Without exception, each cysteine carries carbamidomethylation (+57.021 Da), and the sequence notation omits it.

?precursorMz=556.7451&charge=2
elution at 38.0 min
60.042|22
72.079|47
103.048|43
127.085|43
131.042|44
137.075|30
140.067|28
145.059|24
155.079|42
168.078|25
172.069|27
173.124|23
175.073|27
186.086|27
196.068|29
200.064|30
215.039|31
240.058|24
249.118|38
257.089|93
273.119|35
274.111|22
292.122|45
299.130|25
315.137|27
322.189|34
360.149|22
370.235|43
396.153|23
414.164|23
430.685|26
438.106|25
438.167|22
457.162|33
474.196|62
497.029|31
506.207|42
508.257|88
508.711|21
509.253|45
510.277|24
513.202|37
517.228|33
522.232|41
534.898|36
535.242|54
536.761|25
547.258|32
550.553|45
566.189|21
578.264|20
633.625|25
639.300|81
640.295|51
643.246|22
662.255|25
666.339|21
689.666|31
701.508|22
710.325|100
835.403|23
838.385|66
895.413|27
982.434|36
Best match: [Carbamyl]-SSGQAMGEFR
ID confidence: 90%
Could also be: none in contention
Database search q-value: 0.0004 | Protein: Sec-independent protein translocase protein TatA (tatA, I3R3D3) | Position in protein: 39-48 | Organism: Haloferax mediterranei | Precursor neutral mass: 1111.476 Da | Order taken from the database: F9-R10
Fragment annotation:
y2+ 322.189
y4+ 508.257
y5+ 639.300
y6+ 710.325
y7+ 838.385
y8+ 895.413
y9+ 982.434
b5+ 474.196
b7+ 662.255
b2-H2O+ 200.064
b3-H2O+ 257.089
b5-NH3+ 457.162
a1+ 103.048
int. SGQ 273.119

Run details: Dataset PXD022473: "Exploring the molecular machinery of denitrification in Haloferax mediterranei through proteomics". The sample derives from Haloferax mediterranei ATCC 33500. Membrane pellet solubilised with Triton X-100, enriched by DEAE-Sepharose then Q-Sepharose; TCA precipitation, reduction, alkylation, trypsin in-solution digestion, C18 desalting; Agilent 1290 LC with AdvanceBio peptide mapping column, 6550 QTOF, positive ESI, Auto MS/MS top 20. Conditions of this sample: strain: R-4 (ATCC 33500); material: membrane fraction (detergent micelles); genotype: wild type; treatment: anaerobic with 50 mM nitrate (denitrifying); time: 6 days anaerobic incubation; medium: 20% salt water with 0.5% yeast extract; extract: Triton X-100 solubilised membrane proteins; method: reversed-phase peptide LC, positive ESI QTOF, Auto MS/MS. The peptides result from digestion with trypsin. The experiment used CID for fragmentation.